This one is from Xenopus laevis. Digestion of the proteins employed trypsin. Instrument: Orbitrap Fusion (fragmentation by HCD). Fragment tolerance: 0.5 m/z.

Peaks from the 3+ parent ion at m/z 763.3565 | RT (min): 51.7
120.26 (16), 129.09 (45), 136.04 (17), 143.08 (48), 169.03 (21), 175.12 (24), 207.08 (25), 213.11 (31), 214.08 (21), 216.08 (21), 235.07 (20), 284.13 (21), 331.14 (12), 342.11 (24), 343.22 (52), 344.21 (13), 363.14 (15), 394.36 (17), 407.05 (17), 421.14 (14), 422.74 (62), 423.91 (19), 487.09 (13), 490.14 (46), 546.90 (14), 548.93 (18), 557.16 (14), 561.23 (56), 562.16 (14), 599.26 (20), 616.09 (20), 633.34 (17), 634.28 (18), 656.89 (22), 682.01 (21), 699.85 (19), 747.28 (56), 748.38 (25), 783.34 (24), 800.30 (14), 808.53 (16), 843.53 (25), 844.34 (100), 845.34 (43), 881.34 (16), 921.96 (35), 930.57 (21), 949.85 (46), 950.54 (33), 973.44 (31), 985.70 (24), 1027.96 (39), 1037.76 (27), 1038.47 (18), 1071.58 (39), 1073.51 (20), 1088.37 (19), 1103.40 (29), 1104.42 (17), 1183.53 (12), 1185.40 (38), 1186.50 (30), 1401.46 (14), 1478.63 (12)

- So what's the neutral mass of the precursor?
  The neutral mass is 2287.048 Da, from (m/z − 1.00728) × 3.

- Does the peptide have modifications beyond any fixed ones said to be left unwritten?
  The answer is no.

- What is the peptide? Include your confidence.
  AAASQQDSKDTPDEPWAFPAR
Probability: 99%

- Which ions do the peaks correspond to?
  175.12 y1, 343.22 y3, 490.14 y4, 561.23 y5, 747.28 y6, 844.34 y7, 422.74 y7++, 973.44 y8, 487.09 y8++, 1088.37 y9, 1185.40 y10, 1401.46 y12, 930.57 y16++, 1037.76 y18++, 1073.51 y19++, 143.08 b2, 557.16 b6, 1103.40 b11, 800.30 y14-NH3++ or y14-H2O++, 562.16 y5 M+1, 748.38 y6 M+1, 845.34 y7 M+1, 1104.42 b11 M+1, 1186.50 y10 M+1

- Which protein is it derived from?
  Staphylococcal nuclease domain-containing protein (snd1.L, A0A8J0ULR2), residues 59 to 79 (shared; other genes: 3).

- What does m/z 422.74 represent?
  m/z 422.74 = y7++; the last 7 residues (PWAFPAR), charge 2+.

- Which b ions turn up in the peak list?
  b2, b6 and b11.